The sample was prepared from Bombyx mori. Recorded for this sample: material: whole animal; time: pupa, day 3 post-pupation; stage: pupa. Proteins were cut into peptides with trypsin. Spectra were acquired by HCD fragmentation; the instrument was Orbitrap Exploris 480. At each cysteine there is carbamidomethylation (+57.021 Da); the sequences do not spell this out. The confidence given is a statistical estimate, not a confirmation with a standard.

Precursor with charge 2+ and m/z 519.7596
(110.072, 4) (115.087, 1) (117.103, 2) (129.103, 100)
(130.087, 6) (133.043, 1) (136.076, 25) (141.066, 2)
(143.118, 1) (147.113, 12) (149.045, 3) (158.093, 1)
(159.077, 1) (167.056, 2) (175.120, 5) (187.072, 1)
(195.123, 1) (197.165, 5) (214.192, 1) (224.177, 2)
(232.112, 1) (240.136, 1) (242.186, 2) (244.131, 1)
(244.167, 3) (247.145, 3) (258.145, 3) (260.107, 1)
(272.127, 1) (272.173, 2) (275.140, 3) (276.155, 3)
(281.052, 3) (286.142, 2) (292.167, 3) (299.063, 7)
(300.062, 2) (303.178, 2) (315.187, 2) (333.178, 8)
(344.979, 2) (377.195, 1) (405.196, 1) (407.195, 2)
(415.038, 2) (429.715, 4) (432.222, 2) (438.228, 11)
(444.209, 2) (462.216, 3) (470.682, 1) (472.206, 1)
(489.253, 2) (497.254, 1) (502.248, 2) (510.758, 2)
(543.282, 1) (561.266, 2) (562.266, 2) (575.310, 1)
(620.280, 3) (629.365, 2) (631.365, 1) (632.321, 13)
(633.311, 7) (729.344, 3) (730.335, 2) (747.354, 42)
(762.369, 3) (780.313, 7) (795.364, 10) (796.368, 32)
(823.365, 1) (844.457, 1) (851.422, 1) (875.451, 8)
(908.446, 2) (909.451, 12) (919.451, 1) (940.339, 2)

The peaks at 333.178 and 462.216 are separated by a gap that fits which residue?
The spacing comes out at 129.038. That corresponds to glutamate (E), residue mass 129.043.

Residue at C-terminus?
K = lysine.

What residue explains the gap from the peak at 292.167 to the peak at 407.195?
Here the gap is 115.028, a match for asparagine (N) with deamidation with its residue mass of 115.027.

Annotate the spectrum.
y1 147.113, y2 276.155, y3 333.178, y4 462.216, y5 575.310, y6 632.321, y7 747.354, y8 875.451, y8(2+) 438.228, b2 292.167, b3 407.195, y1-H2O 129.103, y1-NH3 130.087, y2-H2O 258.145, y4-H2O 444.209, y7-H2O 729.344, y7-NH3 730.335, y8-NH3(2+) 429.715, b2-NH3 275.140, parent-H2O(2+) 510.758, internal N(deam)GL 286.142, imm(Y) 136.076

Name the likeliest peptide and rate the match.
YKN(deam)GLEGEK [99%]

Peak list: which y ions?
y1, y2, y3, y4, y5, y6, y7 and y8.

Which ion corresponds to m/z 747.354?
The peak at m/z 747.354 is y7: the last 7 residues (NGLEGEK), charge 1+.